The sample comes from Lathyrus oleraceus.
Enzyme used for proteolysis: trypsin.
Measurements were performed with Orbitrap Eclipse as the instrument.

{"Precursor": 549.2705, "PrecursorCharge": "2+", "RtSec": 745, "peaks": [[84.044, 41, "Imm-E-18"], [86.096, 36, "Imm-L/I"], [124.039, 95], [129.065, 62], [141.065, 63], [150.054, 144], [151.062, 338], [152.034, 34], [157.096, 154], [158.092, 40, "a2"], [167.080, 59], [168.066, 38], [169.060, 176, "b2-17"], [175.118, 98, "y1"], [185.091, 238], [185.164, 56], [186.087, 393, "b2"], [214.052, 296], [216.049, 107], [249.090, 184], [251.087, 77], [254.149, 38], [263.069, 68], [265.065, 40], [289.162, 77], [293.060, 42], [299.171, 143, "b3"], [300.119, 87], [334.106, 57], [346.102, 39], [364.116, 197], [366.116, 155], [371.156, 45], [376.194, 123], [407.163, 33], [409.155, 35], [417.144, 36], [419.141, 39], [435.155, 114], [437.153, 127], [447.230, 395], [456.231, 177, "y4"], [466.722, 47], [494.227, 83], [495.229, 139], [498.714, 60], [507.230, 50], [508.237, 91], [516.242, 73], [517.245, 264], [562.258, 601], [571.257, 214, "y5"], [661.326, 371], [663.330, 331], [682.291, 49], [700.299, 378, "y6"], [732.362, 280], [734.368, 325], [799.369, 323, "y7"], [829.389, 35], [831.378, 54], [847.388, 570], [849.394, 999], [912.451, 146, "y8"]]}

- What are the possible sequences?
  1. GQIVEN(deam)GSHR, 0.99

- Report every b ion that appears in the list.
  b2 and b3.

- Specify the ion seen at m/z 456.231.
  m/z 456.231 is y4: the last 4 residues (GSHR), charge 1+.